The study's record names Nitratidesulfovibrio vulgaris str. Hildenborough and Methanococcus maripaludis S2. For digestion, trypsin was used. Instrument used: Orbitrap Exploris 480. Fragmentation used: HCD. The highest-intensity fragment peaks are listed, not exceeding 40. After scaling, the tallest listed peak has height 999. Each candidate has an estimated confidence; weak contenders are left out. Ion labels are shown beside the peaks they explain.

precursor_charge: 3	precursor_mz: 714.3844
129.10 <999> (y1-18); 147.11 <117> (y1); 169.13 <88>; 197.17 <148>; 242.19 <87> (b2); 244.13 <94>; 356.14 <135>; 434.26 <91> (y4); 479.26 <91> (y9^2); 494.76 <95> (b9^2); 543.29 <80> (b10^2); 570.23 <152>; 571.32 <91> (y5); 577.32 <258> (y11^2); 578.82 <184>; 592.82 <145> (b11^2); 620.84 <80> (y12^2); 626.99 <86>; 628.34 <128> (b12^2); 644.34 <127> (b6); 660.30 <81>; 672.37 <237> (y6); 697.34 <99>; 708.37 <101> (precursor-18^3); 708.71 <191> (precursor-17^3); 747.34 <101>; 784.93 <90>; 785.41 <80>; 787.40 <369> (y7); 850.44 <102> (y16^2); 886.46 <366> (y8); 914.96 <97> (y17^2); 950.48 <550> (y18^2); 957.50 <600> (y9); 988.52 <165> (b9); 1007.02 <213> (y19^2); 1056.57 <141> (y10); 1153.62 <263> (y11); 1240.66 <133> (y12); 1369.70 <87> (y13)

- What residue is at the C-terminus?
  Lysine, written K.

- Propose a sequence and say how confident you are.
  - KIAEMAKESPVAVDTHSTVK (very strong)

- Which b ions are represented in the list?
  b2, b6, b9, b10, b11 and b12.

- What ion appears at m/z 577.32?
  m/z 577.32 is y11^2: the last 11 residues (PVAVDTHSTVK), charge 2+.